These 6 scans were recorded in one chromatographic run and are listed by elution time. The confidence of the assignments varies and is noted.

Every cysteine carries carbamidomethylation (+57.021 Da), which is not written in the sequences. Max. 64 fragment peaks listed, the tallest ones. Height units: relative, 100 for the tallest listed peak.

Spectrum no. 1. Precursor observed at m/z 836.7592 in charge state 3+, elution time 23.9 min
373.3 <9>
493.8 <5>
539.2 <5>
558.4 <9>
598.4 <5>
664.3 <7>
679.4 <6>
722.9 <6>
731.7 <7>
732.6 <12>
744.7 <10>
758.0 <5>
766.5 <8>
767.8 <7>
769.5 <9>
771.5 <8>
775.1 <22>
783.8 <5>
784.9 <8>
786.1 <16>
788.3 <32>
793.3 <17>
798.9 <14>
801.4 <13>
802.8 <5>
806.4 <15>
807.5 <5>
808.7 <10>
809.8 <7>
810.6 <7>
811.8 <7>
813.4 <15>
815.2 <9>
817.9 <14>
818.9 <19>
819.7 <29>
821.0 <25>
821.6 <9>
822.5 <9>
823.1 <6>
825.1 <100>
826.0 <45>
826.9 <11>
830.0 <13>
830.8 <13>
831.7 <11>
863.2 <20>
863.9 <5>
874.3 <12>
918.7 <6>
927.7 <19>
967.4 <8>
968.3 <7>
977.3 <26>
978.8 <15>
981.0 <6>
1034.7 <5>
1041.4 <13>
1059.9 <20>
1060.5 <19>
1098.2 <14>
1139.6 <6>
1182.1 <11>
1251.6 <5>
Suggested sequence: QGKLEVEGGPGEQAQQKGEGKPEK
Probability correct: 0.90
Monoisotopic mass: 2507.2616 Da
Intensity explained: 28%
Precursor neutral mass: 2507.256 Da
Fragment annotation: 373.3 is y3 | 558.4 is y5 | 664.3 is y12^2 | 732.6 is y21^3 | 766.5 is b7-18 | 775.1 is y22^3 | 788.3 is b23^3 | 806.4 is y15^2 | 818.9 is b16^2 | 830.8 is precursor-18^3 | 863.2 is y17^2 | 927.7 is y18^2 | 977.3 is y19^2 | 1041.4 is y20^2 | 1098.2 is y21^2

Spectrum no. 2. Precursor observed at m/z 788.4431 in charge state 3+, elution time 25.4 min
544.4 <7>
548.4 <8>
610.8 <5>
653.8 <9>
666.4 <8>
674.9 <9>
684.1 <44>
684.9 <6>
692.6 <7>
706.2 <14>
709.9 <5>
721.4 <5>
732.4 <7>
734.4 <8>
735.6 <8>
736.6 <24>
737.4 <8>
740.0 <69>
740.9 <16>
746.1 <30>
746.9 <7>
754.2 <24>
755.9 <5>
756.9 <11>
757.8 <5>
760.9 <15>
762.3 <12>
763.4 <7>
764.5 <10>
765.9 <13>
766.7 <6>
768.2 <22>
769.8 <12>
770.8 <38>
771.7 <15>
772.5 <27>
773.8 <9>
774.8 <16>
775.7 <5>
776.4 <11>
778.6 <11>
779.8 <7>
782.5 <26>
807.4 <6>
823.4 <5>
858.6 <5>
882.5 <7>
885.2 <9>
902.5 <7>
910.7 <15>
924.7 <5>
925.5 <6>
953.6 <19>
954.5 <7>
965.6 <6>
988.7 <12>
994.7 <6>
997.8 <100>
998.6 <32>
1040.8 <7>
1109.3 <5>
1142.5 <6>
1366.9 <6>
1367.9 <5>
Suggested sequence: SGPKPFSAPKPQTSPSPKPATKK
Probability correct: 0.90
Monoisotopic mass: 2362.3009 Da
Intensity explained: 43%
Precursor neutral mass: 2362.307 Da
Fragment annotation: 544.4 is y5 | 684.1 is y13^2 | 706.2 is b14^2 | 740.0 is b22^3 | 769.8 is y7 | 772.5 is b8 | 782.5 is precursor-18^3 | 910.7 is b18^2 | 953.6 is y9 | 954.5 is y9+i | 988.7 is y19-18^2 | 994.7 is b20^2 | 997.8 is y19^2 or b10 | 1040.8 is y10 | 1109.3 is b22^2 | 1366.9 is y13 | 1367.9 is y13+i

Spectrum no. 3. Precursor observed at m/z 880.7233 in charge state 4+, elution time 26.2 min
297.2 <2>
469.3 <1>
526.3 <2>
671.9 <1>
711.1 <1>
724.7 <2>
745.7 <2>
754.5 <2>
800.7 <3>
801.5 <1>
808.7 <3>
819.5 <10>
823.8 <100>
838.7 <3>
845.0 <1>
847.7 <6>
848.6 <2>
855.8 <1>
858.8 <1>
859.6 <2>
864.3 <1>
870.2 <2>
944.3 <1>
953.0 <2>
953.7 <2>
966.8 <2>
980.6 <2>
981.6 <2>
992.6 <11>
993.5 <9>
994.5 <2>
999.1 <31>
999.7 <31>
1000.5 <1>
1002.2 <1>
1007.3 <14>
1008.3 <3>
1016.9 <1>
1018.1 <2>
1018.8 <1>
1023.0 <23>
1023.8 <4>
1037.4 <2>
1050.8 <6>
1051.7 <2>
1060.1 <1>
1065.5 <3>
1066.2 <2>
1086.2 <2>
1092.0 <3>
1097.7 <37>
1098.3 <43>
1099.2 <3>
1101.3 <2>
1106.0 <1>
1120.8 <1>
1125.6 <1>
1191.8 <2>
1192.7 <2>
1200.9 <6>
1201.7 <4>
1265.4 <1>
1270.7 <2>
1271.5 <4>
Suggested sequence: TKPQAPGTAKPSQQSPAQTPAQQAKPVAQQPGPAK
Probability correct: 0.99
Monoisotopic mass: 3518.8594 Da
Intensity explained: 37%
Precursor neutral mass: 3518.864 Da
Fragment annotation: 297.2 is y3-18 | 754.5 is b15^2 | 808.7 is y16^2 | 838.7 is b17^2 | 847.7 is y25^3 | 980.6 is b10 | 981.6 is b10+i | 992.6 is y10 | 993.5 is y10+i | 999.1 is y30^3 | 1007.3 is y20^2 | 1023.0 is y31^3 | 1050.8 is y21^2 | 1065.5 is y32^3 | 1097.7 is y33^3 | 1200.9 is b24^2

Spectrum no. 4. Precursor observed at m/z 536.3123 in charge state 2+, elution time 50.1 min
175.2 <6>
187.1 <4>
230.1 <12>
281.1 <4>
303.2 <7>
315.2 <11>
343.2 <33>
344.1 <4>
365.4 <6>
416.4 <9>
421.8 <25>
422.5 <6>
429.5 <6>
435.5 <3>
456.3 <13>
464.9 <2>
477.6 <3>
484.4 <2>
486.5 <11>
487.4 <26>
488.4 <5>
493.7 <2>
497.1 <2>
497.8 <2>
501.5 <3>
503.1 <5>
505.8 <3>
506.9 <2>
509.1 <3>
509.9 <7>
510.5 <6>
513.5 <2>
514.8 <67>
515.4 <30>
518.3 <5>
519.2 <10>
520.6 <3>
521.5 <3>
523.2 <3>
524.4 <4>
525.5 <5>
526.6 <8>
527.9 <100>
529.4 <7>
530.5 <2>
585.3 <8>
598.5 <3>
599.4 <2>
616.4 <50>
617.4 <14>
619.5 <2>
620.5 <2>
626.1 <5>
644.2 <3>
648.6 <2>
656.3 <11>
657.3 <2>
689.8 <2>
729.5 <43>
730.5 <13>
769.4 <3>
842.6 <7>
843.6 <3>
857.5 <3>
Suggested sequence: DVKIEALQR
Probability correct: 0.99
Monoisotopic mass: 1070.6084 Da
Intensity explained: 39%
Precursor neutral mass: 1070.610 Da
Fragment annotation: 175.2 is y1 | 187.1 is a2 | 303.2 is y2 | 315.2 is a3 | 343.2 is b3 | 416.4 is y3 | 456.3 is b4 | 487.4 is y4 | 488.4 is y4+i | 585.3 is b5 | 616.4 is y5 | 617.4 is y5+i | 656.3 is b6 | 657.3 is b6+i | 729.5 is y6 | 730.5 is y6+i | 769.4 is b7 | 857.5 is y7

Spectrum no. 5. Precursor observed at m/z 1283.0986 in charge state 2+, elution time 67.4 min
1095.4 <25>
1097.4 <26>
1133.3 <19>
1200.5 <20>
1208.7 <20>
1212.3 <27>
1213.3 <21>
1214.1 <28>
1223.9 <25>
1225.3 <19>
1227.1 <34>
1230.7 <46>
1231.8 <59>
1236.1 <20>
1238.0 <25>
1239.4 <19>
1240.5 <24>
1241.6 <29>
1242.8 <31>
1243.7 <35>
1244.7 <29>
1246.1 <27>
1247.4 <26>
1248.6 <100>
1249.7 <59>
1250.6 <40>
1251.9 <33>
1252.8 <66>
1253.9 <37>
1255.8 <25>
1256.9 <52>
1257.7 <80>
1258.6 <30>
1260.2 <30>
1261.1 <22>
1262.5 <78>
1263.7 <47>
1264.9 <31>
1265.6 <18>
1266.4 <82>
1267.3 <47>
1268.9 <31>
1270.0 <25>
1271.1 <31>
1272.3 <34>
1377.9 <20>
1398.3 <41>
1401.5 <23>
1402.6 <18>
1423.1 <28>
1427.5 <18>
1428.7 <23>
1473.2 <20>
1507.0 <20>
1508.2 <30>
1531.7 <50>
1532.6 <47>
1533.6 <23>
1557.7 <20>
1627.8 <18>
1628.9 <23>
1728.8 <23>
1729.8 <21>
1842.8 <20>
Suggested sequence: EYWFVLTAENLSWYKDDEEK
Probability correct: 0.60
Precursor neutral mass: 2564.183 Da
Fragment annotation: 1095.4 is y8-17

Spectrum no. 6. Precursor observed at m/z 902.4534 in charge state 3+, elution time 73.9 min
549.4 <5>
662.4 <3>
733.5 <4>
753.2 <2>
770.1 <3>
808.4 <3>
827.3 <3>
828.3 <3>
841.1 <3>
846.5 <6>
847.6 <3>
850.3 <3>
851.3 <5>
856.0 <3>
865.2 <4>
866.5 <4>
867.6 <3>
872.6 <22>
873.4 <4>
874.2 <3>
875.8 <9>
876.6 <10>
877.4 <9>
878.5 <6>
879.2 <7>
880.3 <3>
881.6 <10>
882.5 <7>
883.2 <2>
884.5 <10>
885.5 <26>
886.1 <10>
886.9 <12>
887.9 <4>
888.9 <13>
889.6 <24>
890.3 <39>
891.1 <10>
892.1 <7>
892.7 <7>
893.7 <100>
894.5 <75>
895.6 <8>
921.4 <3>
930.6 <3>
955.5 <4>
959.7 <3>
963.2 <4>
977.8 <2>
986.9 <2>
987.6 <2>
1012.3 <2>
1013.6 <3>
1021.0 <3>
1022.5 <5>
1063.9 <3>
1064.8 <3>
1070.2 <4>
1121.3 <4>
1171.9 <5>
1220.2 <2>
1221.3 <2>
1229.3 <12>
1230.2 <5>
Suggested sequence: TFDTNSDGTIDFREFIIALSVTSR
Probability correct: 0.90
Monoisotopic mass: 2704.3344 Da
Intensity explained: 8%
Precursor neutral mass: 2704.338 Da
Fragment annotation: 549.4 is y5 | 662.4 is y6 | 733.5 is y7 | 770.1 is y13^2 | 846.5 is y8 | 847.6 is y8+i | 959.7 is y9 | 963.2 is y17^2 | 1121.3 is y20^2 | 1229.3 is y22^2

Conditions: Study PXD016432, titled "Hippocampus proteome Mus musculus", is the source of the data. Sample origin: Mus musculus. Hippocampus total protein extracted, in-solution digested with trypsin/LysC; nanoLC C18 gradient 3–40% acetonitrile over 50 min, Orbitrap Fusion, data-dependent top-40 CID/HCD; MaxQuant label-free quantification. The sample was digested using trypsin. The measurements used Orbitrap Fusion ETD as the mass spectrometer and CID for fragmentation. Fragments were measured at unit resolution, so match them within 0.5 m/z.